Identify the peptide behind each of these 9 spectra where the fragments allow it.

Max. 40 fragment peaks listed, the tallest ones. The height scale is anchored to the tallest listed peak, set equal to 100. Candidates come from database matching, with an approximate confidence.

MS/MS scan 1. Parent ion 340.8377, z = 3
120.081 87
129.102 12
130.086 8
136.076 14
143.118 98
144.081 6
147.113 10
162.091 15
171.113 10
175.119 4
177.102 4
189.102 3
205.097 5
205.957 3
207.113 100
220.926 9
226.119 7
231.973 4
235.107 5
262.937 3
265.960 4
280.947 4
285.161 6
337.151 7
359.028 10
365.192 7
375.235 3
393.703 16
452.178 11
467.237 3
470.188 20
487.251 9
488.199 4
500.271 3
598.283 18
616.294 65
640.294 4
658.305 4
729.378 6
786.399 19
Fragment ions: 147.113 is y1 +K | 487.251 is y4 +DKD[-18.0106] | 616.294 is y5 +E | 729.378 is y6 +I | 365.192 is y6^2 | 786.399 is y7 +G | 393.703 is y7^2 | 467.237 is y8^2 +F | 235.107 is b2 +SF | 129.102 is y1-H2O | 130.086 is y1-NH3 | 226.119 is y2-H2O | 598.283 is y5-H2O | 207.113 is a2 | 143.118 is int GI-CO | 171.113 is int GI | 177.102 is int FG-CO | 205.097 is int FG | 470.188 is int EDKD[-18.0106] | 120.081 is immonium F
Candidates, best first:
- SFGIEDKD[-18.0106]K, probability 80%
- SFGIED[-18.0106]KDK, probability 5%
The fragments leave the site open.
Source protein: DNA repair protein RAD50 (RAD50, Q92878)

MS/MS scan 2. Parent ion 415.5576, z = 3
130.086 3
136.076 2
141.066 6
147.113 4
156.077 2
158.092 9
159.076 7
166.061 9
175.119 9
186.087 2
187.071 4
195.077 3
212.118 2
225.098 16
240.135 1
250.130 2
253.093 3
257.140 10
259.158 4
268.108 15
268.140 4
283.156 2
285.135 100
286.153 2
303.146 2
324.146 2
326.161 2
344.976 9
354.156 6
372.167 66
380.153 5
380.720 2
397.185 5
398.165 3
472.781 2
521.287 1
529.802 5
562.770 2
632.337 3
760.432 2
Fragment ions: 147.113 is y1 +K | 259.158 is y4^2 +AK[+57.0215]N | 632.337 is y5 +D | 760.432 is y6 +K | 380.720 is y6^2 | 472.781 is y8^2 +AL | 529.802 is y9^2 +N | 187.071 is b2 +GE | 130.086 is y1-NH3 | 521.287 is y9-NH3^2 | 159.076 is a2
Candidates, best first:
- GENALKDAK[+57.0215]NK, probability 35%
- none of these, probability 65%

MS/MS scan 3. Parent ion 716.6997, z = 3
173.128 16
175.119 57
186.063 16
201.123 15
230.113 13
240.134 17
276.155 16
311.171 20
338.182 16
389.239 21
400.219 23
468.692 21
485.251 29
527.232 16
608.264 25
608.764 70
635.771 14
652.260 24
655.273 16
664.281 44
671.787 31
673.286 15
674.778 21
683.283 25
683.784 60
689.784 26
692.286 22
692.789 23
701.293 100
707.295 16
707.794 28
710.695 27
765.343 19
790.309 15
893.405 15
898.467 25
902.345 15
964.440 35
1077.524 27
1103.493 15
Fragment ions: 276.155 is y2 +EK | 652.260 is y5 +SEC[+57.0215] | 765.343 is y6 +L | 893.405 is y7 +Q | 964.440 is y8 +A | 1077.524 is y9 +I | 240.134 is b2-NH3 | 710.695 is p-H2O^3
Candidates, best first:
- QKETELN[+0.9840]KVIAQLSEC[+57.0215]EK, probability 65%
- Q[+0.9840]KETELNKVIAQLSEC[+57.0215]EK, probability 20%
- none of these, probability 15%
The fragments leave the site open.

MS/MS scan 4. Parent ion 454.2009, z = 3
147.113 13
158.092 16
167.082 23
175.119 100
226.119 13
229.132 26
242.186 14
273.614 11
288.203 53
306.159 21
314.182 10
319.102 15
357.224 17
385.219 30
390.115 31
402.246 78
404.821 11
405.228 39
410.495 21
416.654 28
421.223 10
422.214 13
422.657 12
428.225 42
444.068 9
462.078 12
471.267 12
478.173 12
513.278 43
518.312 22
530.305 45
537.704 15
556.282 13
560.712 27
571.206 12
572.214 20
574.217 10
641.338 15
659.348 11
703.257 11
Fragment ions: 175.119 is y1 +R | 288.203 is y2 +L | 402.246 is y3 +N | 530.305 is y4 +Q | 659.348 is y5 +E | 242.186 is b2 +IK | 571.206 is b4 +FE[+52.9115] | 158.092 is y1-NH3 | 385.219 is y3-NH3 | 513.278 is y4-NH3 | 641.338 is y5-H2O
Candidates, best first:
- IKFEMEQNLR with an iron(III) ion in place of three protons (+52.911 Da) (unlocalised), probability 90%
Source protein: Keratin, type I cytoskeletal 9 (KRT9, P35527)

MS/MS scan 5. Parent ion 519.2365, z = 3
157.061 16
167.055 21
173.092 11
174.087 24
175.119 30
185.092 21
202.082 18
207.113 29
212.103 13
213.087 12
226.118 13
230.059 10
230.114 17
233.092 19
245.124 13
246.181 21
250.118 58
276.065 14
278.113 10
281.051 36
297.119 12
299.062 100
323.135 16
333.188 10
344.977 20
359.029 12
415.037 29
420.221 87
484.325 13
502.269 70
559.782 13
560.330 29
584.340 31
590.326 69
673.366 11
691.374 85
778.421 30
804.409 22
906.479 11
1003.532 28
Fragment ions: 584.340 is y6 | 778.421 is y8 +GH | 906.479 is y9 +Q | 1003.532 is y10 +P | 502.269 is y10^2 | 559.782 is y11^2 +D | 278.113 is b2 +NY | 250.118 is a2
Candidates, best first:
- NYC[+57.0215]DPQGHPS[-18.0106]TGLK, probability 20%
- NYC[+57.0215]DPQGHPST[-18.0106]GLK, probability 20%
- none of these, probability 60%
The fragments leave the site open.

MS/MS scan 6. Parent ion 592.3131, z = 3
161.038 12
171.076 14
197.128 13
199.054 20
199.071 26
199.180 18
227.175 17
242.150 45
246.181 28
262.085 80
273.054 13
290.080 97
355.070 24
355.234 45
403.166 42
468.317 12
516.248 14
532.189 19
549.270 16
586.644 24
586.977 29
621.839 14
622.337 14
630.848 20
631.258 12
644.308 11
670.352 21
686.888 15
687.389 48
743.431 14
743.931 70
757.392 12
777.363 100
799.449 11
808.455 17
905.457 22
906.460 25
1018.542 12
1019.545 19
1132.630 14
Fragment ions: 246.181 is y2 +VK | 549.270 is y4 +C[+71.0371]E | 777.363 is y6 +PM | 905.457 is y7 +K | 1018.542 is y8 +L | 686.888 is y11^2 +LQL | 743.431 is y12^2 +I | 290.080 is b2 +C[+57.0215]E | 403.166 is b3 +I | 516.248 is b4 +L | 644.308 is b5 +Q | 757.392 is b6 +L | 262.085 is a2 | 199.180 is int IL-CO | 227.175 is int IL | 242.150 is int LQ | 355.234 is int ILQ | 468.317 is int ILQL | 532.189 is int PMC[+71.0371]E | 631.258 is int PMC[+71.0371]EV | 906.460 is y7+i
Candidates, best first:
- C[+57.0215]EILQLLKPMC[+71.0371]EVK, probability 75%
- none of these, probability 25%

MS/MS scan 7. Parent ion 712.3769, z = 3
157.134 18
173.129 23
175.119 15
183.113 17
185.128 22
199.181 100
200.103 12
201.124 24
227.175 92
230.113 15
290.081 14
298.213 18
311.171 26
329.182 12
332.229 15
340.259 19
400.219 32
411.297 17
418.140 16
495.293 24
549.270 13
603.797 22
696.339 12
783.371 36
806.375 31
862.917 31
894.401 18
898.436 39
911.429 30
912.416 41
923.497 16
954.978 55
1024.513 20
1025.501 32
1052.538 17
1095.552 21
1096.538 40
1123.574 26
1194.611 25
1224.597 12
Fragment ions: 332.229 is y2 +K[+57.0215]K | 495.293 is y3 +Y | 923.497 is y7 | 1052.538 is y8 +E | 1123.574 is y9 +A | 1194.611 is y10 +A | 806.375 is y13^2 +C[+57.0215]EQ | 862.917 is y14^2 +I | 898.436 is y15^2 +A | 954.978 is y16^2 +L | 227.175 is b2 +IL | 340.259 is b3 +L | 411.297 is b4 +A | 199.181 is a2 | 157.134 is int LA-CO | 185.128 is int LA | 200.103 is int QA | 290.081 is int C[+57.0215]E | 298.213 is int LLA | 418.140 is int C[+57.0215]EQ
Candidates, best first:
- ILLAIC[+57.0215]EQAAETNNVYK[+57.0215]K, probability 70%
- ILLAIC[+57.0215]EQAAETNNVYKK[+57.0215], probability 5%
- none of these, probability 25%
The fragments leave the site open.

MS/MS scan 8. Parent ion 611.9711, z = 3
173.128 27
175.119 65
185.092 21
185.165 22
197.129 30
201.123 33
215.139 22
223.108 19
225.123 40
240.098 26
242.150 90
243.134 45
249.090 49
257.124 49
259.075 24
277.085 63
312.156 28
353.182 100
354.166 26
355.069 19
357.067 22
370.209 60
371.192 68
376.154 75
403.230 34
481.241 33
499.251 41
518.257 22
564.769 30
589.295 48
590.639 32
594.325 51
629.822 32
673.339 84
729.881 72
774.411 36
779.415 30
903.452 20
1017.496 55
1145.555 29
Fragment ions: 175.119 is y1 +R | 403.230 is y3 +LD | 518.257 is y4 +D | 589.295 is y5 +A | 774.411 is y6 +K[+57.0215] | 903.452 is y7 +E | 1017.496 is y8 +N | 1145.555 is y9 +Q | 629.822 is y10^2 +L | 673.339 is y11^2 +S | 729.881 is y12^2 +I | 779.415 is y13^2 +V | 277.085 is b2 +M[+15.9949]E | 376.154 is b3 +V | 564.769 is y9-NH3^2 | 259.075 is b2-H2O | 312.156 is b3-CH4SO | 249.090 is a2 | 590.639 is p-CH4SO^3 | 173.128 is int IS-CO | 201.123 is int IS | 242.150 is int LQ
Candidates, best first:
- M[+15.9949]EVISLQNEK[+57.0215]ADLDR, probability 90%
Modified residues: oxidation on M1 and carbamidomethylation on K10 | Formula: C75H128N22O29S | Bonds covered: 12 of 14 | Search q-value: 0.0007 | Source protein: DNA repair protein RAD50 (RAD50, Q92878)

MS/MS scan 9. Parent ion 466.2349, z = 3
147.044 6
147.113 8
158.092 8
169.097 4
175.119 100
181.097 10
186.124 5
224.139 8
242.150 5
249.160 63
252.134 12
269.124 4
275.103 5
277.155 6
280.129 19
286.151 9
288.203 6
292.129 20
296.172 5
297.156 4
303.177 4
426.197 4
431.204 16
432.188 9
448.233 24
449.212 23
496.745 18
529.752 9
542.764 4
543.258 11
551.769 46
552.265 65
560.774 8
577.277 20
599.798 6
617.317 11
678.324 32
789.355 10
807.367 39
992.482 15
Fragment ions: 175.119 is y1 +R | 288.203 is y2 +L | 448.233 is y3 +C[+57.0215] | 577.277 is y4 +E | 678.324 is y5 +T | 807.367 is y6 +E | 992.482 is y7 +K[+57.0215] | 496.745 is y7^2 | 560.774 is y8^2 +Q | 617.317 is y9^2 +I | 277.155 is b2 +YI | 158.092 is y1-NH3 | 431.204 is y3-NH3 | 789.355 is y6-H2O | 551.769 is y8-H2O^2 | 552.265 is y8-NH3^2 | 249.160 is a2 | 242.150 is int IQ
Candidates, best first:
- YIQK[+57.0215]ETEC[+57.0215]LR, probability 75%
- none of these, probability 25%

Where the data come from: The sample was prepared from Homo sapiens. The sample was digested using trypsin. Mass spectrometer used: Orbitrap Exploris 480. Fragments with a clear isotope pattern were recalculated as singly charged ions.